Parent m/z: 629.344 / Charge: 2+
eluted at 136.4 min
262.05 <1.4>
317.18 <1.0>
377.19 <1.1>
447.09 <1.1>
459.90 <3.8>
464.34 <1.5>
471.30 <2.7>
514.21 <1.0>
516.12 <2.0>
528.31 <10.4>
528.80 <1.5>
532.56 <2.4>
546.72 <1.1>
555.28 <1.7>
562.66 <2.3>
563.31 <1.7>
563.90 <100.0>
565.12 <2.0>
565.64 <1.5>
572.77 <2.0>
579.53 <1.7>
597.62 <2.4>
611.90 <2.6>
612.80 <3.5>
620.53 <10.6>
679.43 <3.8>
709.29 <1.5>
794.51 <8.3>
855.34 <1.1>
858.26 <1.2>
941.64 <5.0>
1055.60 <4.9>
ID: (+304.21)-NIFDFNAI (toss-up, 50%); alternatively (+304.21)-NIFDFNAL (toss-up, 50%)
Leucine and isoleucine cannot be told apart here.
Measured neutral mass: 1256.673 Da
Annotated peaks, taking the likeliest candidate: 532.56: b2+, 620.53: precursor-H2O++, 679.43: b3+, 794.51: b4+, 941.64: b5+, 1055.60: b6+

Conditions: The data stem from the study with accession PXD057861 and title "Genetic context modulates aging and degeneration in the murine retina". Sample source (organism): Mus musculus. Half retinas extracted in methanol:acetonitrile:water, protein pellets resolubilized, reduced, alkylated, trypsin digested, C18 cleaned, TMTpro 16-plex labelled with pooled carrier; nanoLC 180 min on Orbitrap Eclipse with FAIMS, SPS MS3 real-time search, positive mode. The sample: material: retina; mixed conditions: nine mouse strains at 4, 12 and 18 months, both sexes, plus pooled carrier channel. The proteins were cleaved with trypsin. Setup: Orbitrap Eclipse, CID. Fragment tolerance: 0.5 m/z.